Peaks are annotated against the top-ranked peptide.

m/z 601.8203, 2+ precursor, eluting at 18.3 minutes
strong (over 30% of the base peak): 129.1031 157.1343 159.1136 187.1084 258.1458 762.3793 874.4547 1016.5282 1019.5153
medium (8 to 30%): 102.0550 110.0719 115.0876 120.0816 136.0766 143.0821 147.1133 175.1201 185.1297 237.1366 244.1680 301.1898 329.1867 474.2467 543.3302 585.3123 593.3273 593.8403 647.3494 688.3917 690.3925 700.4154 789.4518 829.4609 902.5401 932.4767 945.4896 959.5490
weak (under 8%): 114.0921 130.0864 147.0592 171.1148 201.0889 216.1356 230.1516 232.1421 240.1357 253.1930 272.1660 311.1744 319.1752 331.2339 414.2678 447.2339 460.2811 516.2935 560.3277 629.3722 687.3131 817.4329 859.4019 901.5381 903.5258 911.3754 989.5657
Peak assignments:
y1 +K: 147.1133
y3 +AI: 331.2339
y4 +E: 460.2811
y6 +DL: 688.3917
y7 +E: 817.4329
y8 +G: 874.4547
y9 +A: 945.4896
y10 +A: 1016.5282
b2 +SV: 187.1084
b3 +A: 258.1458
b4 +A: 329.1867
y1-H2O: 129.1031
y1-NH3: 130.0864
b3-H2O: 240.1357
b4-H2O: 311.1744
a2: 159.1136
a3: 230.1516
a4: 301.1898
imm E: 102.0550
Interpretation: SVAAGEDLEAIK, probability 99%
Theoretical neutral mass: 1201.6190 Da; Cleavages seen: 8 of 11; Protein: Chaperone protein DnaK (dnaK, A0A8S0WDN3); Protein's organism: Acididesulfobacillus acetoxydans; Residues the ladder does not order: S1-V2, D7-L8, A10-I11

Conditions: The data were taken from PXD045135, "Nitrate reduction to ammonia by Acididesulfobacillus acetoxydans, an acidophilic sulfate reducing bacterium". Taxonomy: Acididesulfobacillus acetoxydans. Conditions of this sample: strain: DSM 29876; material: cells; medium: anoxic basal medium with glycerol and yeast extract; time: mid-exponential phase; treatment: nitrate as electron acceptor (20 mM nitrate). For digestion, trypsin was used. Acquired on Orbitrap Exploris 480 with HCD.